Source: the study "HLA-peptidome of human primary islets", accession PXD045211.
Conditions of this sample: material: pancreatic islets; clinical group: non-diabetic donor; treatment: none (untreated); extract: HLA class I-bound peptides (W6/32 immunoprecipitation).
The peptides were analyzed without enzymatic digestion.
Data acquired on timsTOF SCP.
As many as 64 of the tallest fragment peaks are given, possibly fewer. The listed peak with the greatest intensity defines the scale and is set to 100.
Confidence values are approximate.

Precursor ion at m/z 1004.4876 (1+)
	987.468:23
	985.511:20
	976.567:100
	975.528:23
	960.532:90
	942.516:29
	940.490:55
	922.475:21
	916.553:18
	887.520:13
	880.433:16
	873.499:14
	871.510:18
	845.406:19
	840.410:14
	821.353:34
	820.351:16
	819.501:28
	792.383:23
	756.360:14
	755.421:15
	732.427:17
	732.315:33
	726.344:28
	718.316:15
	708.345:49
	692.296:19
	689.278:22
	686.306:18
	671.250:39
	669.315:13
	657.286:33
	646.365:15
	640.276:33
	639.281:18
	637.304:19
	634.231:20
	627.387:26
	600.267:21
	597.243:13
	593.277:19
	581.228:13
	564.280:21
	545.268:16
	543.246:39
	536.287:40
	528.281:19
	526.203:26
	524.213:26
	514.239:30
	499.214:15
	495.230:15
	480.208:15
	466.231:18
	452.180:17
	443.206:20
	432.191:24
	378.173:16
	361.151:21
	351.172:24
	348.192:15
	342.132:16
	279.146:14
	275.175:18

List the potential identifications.
AIYGGTYM[Oxidation]L
How sure: firm
Runners-up: none

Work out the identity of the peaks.
* 543.246 = y4+
* 600.267 = y5+ +G
* 657.286 = y6+ +G
* 820.351 = y7+ +Y
* 348.192 = b3+ +AIY
* 726.344 = b7+
* 639.281 = y6-H2O+
* 756.360 = y7-CH4SO+
* 545.268 = b6-H2O+